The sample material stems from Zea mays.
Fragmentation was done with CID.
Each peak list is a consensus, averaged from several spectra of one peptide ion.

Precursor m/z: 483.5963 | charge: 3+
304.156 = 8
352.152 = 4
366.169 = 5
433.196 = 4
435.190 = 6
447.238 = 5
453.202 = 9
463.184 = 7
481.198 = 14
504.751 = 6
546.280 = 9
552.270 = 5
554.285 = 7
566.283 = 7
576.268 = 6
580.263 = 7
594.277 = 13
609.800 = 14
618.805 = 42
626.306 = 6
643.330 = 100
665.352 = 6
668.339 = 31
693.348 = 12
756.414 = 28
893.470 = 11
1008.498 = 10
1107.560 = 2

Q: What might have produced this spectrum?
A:
1. LVEVDHLPLEER: 0.99

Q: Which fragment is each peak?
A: {"y(2)": 304.156, "VDH internal": 352.152, "DHL internal": 366.169, "y(3)": 433.196, "y(7) 2+": 447.238, "EVDH internal": 481.198, "y(8) 2+": 504.751, "y(4)": 546.280, "y(9) 2+": 554.285, "y(10)-H2O 2+": 609.800, "y(10) 2+": 618.805, "y(5)-NH3": 626.306, "y(5)": 643.330, "a(6)": 665.352, "y(11) 2+": 668.339, "b(6)": 693.348, "y(6)": 756.414, "y(7)": 893.470, "y(8)": 1008.498, "y(9)": 1107.560}

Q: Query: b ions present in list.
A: b6.

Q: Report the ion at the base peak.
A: The m/z 643.330 peak is y(5), meaning the last 5 residues (PLEER), charge 1+.

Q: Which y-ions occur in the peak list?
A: y2, y3, y4, y5, y6, y7, y8, y9, y10 and y11.